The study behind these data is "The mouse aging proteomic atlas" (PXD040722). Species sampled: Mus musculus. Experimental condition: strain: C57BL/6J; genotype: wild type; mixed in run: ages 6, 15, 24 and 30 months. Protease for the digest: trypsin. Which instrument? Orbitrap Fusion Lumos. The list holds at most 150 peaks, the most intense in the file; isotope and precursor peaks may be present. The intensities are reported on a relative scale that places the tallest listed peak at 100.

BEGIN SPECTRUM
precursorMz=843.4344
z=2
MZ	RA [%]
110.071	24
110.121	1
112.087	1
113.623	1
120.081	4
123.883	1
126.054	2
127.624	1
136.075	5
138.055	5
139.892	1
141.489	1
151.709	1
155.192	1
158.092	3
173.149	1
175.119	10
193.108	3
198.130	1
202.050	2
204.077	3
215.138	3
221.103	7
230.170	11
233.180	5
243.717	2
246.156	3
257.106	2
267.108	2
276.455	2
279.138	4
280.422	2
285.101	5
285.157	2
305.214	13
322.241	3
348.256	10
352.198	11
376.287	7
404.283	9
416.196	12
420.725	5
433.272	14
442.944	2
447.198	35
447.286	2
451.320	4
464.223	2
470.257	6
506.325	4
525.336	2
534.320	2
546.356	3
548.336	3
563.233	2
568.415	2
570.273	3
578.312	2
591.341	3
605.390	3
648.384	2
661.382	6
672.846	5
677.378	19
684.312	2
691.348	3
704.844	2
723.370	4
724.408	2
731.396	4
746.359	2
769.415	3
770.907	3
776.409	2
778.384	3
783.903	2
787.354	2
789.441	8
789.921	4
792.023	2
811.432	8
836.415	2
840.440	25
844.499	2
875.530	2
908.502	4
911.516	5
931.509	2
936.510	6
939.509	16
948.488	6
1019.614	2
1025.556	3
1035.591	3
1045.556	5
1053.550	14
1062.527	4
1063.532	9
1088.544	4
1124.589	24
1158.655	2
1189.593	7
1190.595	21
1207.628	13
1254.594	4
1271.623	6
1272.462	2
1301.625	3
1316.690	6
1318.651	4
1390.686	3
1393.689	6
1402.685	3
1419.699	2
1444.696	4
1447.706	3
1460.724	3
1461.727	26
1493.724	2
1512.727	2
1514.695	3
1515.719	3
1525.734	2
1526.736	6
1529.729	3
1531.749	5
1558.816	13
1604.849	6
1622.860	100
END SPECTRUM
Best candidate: (tmtpro)-QTGM(ox)GISNIW(diox)AR
Match probability: 40%
Alternative assignments: other [60%]
Fragment ions: 112.087 [imm(R-NH3)], 158.092 [y1-NH3], 175.119 [y1], 246.156 [y2], 305.214 [tag ion], 433.272 [b1], 447.198 [y3-NH3], 464.223 [y3], 506.325 [a2], 534.320 [b2], 591.341 [b3], 691.348 [y5], 731.396 [b5-CH4SO], 778.384 [y6], 811.432 [precursor-CH4SO 2+], 931.509 [b7-CH4SO], 948.488 [y8], 1045.556 [b8-CH4SO], 1088.544 [y10-CH4SO], 1189.593 [y11-CH4SO], 1493.724 [b11-H2O]